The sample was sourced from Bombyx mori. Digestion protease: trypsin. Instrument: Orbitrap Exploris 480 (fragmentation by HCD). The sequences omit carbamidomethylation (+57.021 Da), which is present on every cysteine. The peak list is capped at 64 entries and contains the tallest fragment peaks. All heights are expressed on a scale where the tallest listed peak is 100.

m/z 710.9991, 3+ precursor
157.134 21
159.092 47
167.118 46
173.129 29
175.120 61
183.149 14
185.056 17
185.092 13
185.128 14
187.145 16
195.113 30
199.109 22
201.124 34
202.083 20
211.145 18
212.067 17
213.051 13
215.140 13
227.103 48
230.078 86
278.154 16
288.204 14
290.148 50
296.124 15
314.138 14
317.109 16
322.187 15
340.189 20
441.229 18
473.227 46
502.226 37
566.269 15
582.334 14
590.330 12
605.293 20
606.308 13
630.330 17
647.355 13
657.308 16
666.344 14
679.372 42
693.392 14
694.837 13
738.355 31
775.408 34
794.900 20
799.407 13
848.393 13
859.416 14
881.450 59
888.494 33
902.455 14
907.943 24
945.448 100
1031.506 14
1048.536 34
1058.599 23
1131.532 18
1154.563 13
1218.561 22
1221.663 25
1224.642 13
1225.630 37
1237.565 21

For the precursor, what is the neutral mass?
The value is 2129.975 Da, the product of (m/z − 1.00728) and 3.

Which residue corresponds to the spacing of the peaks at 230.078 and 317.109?
They sit 87.031 apart, and that matches serine (S) (residue mass 87.032).

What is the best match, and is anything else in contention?
1. DNSPELSGLSWPAM(ox)KPDDR | very strong

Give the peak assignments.
y_1+ = 175.120; y_2+ = 290.148; y_4+ = 502.226; y_7+ = 848.393; y_8+ = 945.448; y_8++ = 473.227; y_9+ = 1131.532; y_9++ = 566.269; y_10+ = 1218.561; y_12++ = 694.837; y_13++ = 738.355; y_14++ = 794.900; y_15++ = 859.416; y_16++ = 907.943; b_2+ = 230.078; b_3+ = 317.109; y_8-CH4SO+ = 881.450; y_8-CH4SO++ = 441.229; y_10-CH4SO+ = 1154.563; b_2-H2O+ = 212.067; b_2-NH3+ = 213.051; a_2+ = 202.083; int SP = 185.092; int PE-CO = 199.109; int PE = 227.103; int SPE-H2O = 296.124; int SPE = 314.138; int PEL = 340.189; immonium W = 159.092
Likely also present: TVYGLLNASSAAVR, charge 2, m/z 711.39; its peaks: b_2+ = 201.124; y_6+ = 590.330; y_8+ = 775.408; y_9+ = 888.494; y_11+ = 1058.599; y_12+ = 1221.663